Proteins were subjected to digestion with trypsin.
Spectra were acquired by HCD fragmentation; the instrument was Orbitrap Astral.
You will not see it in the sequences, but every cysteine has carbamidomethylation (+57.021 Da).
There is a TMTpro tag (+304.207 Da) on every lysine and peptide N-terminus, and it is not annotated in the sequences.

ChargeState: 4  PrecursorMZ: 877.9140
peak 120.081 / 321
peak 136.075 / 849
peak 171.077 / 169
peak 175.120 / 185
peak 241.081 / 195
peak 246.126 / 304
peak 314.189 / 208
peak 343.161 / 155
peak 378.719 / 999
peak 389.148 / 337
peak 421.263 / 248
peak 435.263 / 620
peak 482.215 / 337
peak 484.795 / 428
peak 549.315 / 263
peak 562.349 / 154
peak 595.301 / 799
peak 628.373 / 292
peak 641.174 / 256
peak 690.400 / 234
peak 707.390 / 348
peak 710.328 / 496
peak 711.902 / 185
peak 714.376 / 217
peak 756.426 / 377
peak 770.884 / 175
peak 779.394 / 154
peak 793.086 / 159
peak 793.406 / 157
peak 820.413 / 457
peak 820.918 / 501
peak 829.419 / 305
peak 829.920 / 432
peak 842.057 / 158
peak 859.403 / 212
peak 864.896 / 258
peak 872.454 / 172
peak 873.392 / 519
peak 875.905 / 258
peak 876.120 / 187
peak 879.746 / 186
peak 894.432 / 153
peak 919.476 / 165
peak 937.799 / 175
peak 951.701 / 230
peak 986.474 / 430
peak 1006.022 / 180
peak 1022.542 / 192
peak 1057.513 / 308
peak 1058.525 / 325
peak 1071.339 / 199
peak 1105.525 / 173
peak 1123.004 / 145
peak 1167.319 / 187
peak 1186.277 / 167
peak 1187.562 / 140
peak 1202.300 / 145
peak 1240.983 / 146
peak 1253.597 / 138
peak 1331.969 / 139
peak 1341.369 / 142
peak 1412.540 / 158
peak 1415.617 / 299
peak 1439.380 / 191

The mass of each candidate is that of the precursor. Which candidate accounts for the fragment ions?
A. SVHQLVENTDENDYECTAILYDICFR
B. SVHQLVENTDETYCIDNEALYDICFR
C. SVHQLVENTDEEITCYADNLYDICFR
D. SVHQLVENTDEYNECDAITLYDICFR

SVHQLVENTDETYCIDNEALYDICFR, option B. b and y ions that find a matching peak: 13 for A, 16 for B, 13 for C and 13 for D.

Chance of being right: 0.99
Peak assignments: 120.08 -> imm. F, 136.08 -> imm. Y, 175.12 -> y1, 343.16 -> internal VEN, 378.72 -> b4^2+, 389.15 -> internal CID, 435.26 -> b5^2+, 482.22 -> y3, 484.80 -> b6^2+, 549.32 -> b7^2+, 595.30 -> y4, 628.37 -> b3, 710.33 -> y5, 714.38 -> b10^2+, 756.43 -> b4, 820.41 -> b12-H2O^2+, 820.92 -> b12-H2O^2+ isotope, 829.42 -> b12^2+, 829.92 -> b12^2+ isotope, 873.39 -> y6, 986.47 -> y7, 1057.51 -> y8, 1058.53 -> y8 isotope, 1415.62 -> y11